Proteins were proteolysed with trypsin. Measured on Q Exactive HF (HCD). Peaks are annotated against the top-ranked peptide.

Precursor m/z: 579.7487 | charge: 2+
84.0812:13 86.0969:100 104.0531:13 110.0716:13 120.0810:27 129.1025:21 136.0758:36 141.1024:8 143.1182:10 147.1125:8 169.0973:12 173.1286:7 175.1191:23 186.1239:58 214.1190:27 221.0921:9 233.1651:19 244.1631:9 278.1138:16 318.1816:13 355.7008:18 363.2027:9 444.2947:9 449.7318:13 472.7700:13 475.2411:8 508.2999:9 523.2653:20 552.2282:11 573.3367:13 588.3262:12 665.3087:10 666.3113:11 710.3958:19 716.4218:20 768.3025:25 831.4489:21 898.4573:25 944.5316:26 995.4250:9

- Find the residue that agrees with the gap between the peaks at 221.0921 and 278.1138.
  The difference is 57.0217, which corresponds to glycine (G), residue mass 57.0215.

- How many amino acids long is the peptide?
  The peptide has 10 residues.

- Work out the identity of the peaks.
  y1 = 175.1191, y4 = 552.2282, y6 = 768.3025, y9 = 995.4250, b2 = 221.0921, b3 = 278.1138, imm L/I = 86.0969, imm M = 104.0531, imm Y = 136.0758

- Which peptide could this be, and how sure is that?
  #1 YGGITN(deam)MMDR [0.98]

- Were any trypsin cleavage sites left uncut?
  No missed cleavages.

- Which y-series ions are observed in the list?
  y1, y4, y6 and y9.

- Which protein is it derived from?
  Ketol-acid reductoisomerase (NADP(+)) (ilvC, A0ABU7IVP2, Maribacter cobaltidurans), residues 267 to 276; the same sequence is also encoded elsewhere (other genes: 1).